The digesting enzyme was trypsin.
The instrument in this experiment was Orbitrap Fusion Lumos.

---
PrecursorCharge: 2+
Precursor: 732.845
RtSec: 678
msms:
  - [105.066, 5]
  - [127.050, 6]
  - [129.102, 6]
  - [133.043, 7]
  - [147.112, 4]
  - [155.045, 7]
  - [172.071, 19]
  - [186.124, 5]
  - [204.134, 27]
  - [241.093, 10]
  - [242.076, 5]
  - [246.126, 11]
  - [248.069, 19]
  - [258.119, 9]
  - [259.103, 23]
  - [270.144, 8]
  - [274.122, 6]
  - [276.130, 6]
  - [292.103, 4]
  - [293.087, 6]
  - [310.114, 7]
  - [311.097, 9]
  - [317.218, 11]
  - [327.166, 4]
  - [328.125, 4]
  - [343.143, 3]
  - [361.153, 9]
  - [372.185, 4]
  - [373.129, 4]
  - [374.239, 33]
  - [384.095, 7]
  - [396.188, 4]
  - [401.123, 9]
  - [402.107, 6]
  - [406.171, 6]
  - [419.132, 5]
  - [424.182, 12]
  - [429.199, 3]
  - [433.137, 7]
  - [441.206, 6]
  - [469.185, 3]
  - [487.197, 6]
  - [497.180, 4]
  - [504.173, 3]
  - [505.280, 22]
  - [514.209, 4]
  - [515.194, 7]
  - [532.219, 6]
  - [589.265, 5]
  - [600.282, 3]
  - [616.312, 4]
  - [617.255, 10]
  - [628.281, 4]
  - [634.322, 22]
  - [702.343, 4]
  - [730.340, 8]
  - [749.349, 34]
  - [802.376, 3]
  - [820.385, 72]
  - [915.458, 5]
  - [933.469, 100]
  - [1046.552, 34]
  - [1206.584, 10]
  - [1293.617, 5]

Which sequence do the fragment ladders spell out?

The precursor at m/z 732.845, charge 2+, has a neutral mass of 1463.675 Da.

y series, read from the C-terminus, starting from water plus a proton (19.018):
y1 147.112: +128.094 = K
y2 204.134: +57.022 = G
y3 317.218: +113.084 = L/I
y4 374.239: +57.021 = G
y5 505.280: +131.041 = M
y6 634.322: +129.042 = E
y7 749.349: +115.027 = D
y8 820.385: +71.036 = A
y9 933.469: +113.084 = L/I
y10 1046.552: +113.083 = L/I
y11 1206.584: +160.032 = C(+57.02)
y12 1293.617: +87.033 = S
From: last y ion; to: whole peptide (MH+); difference: 171.07 = a gap consistent with G + N

b-ion ladder, read starting at the N-terminus, from a single proton (1.007):
b2 172.071: +171.064 = a gap consistent with G + N
b3 259.103: +87.032 = S
b4 419.132: +160.029 = C(+57.02)
b5 532.219: +113.087 = L/I

What the steps support is (171.064 Da)SC[Carbamidomethyl]LLADEMGLGK; they leave the rest open. I and L are not distinguished.

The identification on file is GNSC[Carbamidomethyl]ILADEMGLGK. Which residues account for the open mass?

GN weighs 171.064, for the gap of 171.064.
Peptide mass: 1463.675 Da (calculated).

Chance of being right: 99%
Explained peaks:
y1 +K: 147.112
y2 +G: 204.134
y3 +L: 317.218
y4 +G: 374.239
y5 +M: 505.280
y6 +E: 634.322
y7 +D: 749.349
y8 +A: 820.385
y9 +L: 933.469
y10 +I: 1046.552
y11 +C[Carbamidomethyl]: 1206.584
y12 +S: 1293.617
b2 +GN: 172.071
b3 +S: 259.103
b4 +C[Carbamidomethyl]: 419.132
b5 +I: 532.219
y1-H2O: 129.102
y2-H2O: 186.124
y6-H2O: 616.312
y8-H2O: 802.376
y9-H2O: 915.458
b2-NH3: 155.045
b3-H2O: 241.093
b3-NH3: 242.076
b4-H2O: 401.123
b4-NH3: 402.107
b5-H2O: 514.209
b5-NH3: 515.194
b6-NH3: 628.281
internal C[Carbamidomethyl]I-CO: 246.126
internal SC[Carbamidomethyl]: 248.069
internal C[Carbamidomethyl]I: 274.122
internal SC[Carbamidomethyl]I-H2O: 343.143
internal SC[Carbamidomethyl]I: 361.153
internal LADE: 429.199
internal DEMG: 433.137
imm C(cam): 133.043